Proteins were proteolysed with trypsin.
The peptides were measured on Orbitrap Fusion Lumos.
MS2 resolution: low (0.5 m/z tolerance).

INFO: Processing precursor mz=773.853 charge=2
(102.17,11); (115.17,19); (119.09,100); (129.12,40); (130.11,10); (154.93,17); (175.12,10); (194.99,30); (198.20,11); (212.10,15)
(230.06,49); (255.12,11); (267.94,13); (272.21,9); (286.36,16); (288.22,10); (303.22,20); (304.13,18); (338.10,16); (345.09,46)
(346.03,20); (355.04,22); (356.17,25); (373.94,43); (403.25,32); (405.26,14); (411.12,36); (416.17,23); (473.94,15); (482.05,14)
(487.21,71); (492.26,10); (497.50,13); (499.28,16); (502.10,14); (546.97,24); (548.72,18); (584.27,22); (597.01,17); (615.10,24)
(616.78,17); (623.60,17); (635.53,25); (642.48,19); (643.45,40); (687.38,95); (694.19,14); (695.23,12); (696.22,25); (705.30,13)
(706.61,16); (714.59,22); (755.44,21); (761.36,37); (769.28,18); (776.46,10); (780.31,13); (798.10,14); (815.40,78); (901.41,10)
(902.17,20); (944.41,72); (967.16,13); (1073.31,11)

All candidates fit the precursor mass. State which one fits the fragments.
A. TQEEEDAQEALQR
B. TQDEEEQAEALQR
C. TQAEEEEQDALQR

TQDEEEQAEALQR, candidate B. The number of matched b and y ions is 7 for A, 12 for B and 6 for C.

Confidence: 99%
Ion assignments:
y1: 175.12
b2-18: 212.10
b2: 230.06
y2: 303.22
b3: 345.09
y3: 416.17
y4: 487.21
y6: 687.38
y7: 815.40
y8: 944.41